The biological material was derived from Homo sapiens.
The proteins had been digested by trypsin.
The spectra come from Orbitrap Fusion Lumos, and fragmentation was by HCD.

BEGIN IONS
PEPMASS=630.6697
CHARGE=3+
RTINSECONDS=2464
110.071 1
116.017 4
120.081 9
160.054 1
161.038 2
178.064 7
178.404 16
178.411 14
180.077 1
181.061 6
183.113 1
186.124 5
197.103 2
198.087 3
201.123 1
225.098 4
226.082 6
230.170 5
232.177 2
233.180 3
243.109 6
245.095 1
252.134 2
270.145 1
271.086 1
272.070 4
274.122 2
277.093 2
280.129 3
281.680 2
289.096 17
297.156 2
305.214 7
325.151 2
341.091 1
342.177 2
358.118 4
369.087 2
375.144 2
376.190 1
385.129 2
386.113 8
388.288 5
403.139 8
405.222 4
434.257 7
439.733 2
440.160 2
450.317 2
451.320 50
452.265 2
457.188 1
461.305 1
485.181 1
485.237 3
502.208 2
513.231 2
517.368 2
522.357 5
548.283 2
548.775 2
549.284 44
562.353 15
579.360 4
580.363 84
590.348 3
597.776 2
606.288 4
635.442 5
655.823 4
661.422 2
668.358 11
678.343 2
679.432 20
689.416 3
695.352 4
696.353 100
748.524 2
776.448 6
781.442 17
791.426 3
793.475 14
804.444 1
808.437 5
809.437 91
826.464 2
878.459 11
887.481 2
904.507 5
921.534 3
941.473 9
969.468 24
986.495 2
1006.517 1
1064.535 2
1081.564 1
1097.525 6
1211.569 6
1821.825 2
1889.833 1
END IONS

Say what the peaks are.
451.320: y1 +K[TMTpro], 580.363: y2 +E, 679.432: y3 +V, 793.475: y4 +N, 921.534: y5 +Q, 1081.564: y6 +C[Carbamidomethyl], 434.257: b1 +[TMTpro]-E, 549.284: b2 +D, 696.353: b3 +F, 809.437: b4 +L, 969.468: b5 +C[Carbamidomethyl], 1097.525: b6 +Q, 1211.569: b7 +N, 562.353: y2-H2O, 281.680: y2-H2O^2, 661.422: y3-H2O, 776.448: y4-NH3, 904.507: y5-NH3, 452.265: y5-H2O^2, 1064.535: y6-NH3, 678.343: b3-H2O, 791.426: b4-H2O, 668.358: a3, 781.442: a4, 941.473: a5, 243.109: internal-QN, 274.122: internal-LC[Carbamidomethyl], 289.096: internal-C[Carbamidomethyl]Q, 342.177: internal-QNV, 376.190: internal-DFL, 403.139: internal-C[Carbamidomethyl]QN, 502.208: internal-C[Carbamidomethyl]QNV, 120.081: imm F, 305.214: tag ion

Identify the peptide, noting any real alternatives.
[TMTpro]-EDFLC[Carbamidomethyl]QNVEK[TMTpro] [0.99]

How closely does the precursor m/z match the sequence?
The mass error is +1.2 ppm, as the calculated m/z is 630.6689.

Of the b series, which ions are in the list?
b1, b2, b3, b4, b5, b6 and b7.

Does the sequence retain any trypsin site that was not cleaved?
None were missed.